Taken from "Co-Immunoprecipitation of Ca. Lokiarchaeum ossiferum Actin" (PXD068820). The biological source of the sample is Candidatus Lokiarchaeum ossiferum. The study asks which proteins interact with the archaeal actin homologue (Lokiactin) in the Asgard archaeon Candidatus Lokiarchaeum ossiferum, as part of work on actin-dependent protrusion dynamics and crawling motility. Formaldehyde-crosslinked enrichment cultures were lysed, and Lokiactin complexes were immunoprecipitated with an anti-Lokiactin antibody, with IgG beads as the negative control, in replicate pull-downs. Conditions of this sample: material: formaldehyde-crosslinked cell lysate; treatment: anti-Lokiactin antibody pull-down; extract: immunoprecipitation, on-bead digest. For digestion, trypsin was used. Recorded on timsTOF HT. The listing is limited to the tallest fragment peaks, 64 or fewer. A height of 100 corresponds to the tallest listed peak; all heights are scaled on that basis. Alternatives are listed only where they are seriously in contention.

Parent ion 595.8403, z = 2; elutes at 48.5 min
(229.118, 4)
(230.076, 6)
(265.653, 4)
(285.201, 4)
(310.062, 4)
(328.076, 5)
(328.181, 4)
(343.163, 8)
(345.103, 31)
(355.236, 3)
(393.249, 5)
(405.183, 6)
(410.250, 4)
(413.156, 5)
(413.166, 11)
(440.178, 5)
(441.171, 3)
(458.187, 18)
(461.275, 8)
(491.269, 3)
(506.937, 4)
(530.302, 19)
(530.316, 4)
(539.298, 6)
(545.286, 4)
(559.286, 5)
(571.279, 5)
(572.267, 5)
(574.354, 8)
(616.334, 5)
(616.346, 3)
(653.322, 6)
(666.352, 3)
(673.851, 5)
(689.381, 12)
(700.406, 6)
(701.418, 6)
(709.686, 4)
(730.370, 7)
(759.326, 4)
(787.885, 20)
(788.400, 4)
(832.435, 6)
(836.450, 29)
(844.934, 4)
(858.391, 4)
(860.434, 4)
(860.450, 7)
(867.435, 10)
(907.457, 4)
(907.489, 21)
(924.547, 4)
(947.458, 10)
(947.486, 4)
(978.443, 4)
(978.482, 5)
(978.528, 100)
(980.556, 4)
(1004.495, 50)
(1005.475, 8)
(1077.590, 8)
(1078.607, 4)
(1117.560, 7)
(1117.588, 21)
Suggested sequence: IVAAFDINSLK (confidence 99%)
Calculated monoisotopic mass: 1189.6707 Da
Share of listed intensity explained: 37%
Cleavages seen: 7 of 10
Protein match: Myo-inositol-1-phosphate synthase GAPDH-like domain-containing protein (NEF87_002820, A0ABY6HSZ8)
Order taken from the database: N8-K11
Fragment annotation:
(229.118, 4) (?)
(230.076, 6) (?)
(265.653, 4) (?)
(285.201, 4) (?)
(310.062, 4) (?)
(328.076, 5) (?)
(328.181, 4) (?)
(343.163, 8) (internal-DIN)
(345.103, 31) (?)
(355.236, 3) (b4)
(393.249, 5) (?)
(405.183, 6) (?)
(410.250, 4) (?)
(413.156, 5) (?)
(413.166, 11) (?)
(440.178, 5) (?)
(441.171, 3) (?)
(458.187, 18) (?)
(461.275, 8) (y4)
(491.269, 3) (?)
(506.937, 4) (?)
(530.302, 19) (y10-H2O 2+)
(530.316, 4) (?)
(539.298, 6) (y10 2+)
(545.286, 4) (?)
(559.286, 5) (?)
(571.279, 5) (?)
(572.267, 5) (?)
(574.354, 8) (y5)
(616.334, 5) (?)
(616.346, 3) (?)
(653.322, 6) (?)
(666.352, 3) (?)
(673.851, 5) (?)
(689.381, 12) (y6)
(700.406, 6) (?)
(701.418, 6) (?)
(709.686, 4) (?)
(730.370, 7) (?)
(759.326, 4) (?)
(787.885, 20) (?)
(788.400, 4) (?)
(832.435, 6) (?)
(836.450, 29) (y7)
(844.934, 4) (?)
(858.391, 4) (?)
(860.434, 4) (?)
(860.450, 7) (?)
(867.435, 10) (?)
(907.457, 4) (?)
(907.489, 21) (y8)
(924.547, 4) (?)
(947.458, 10) (?)
(947.486, 4) (?)
(978.443, 4) (?)
(978.482, 5) (?)
(978.528, 100) (y9)
(980.556, 4) (?)
(1004.495, 50) (?)
(1005.475, 8) (?)
(1077.590, 8) (y10)
(1078.607, 4) (?)
(1117.560, 7) (?)
(1117.588, 21) (?)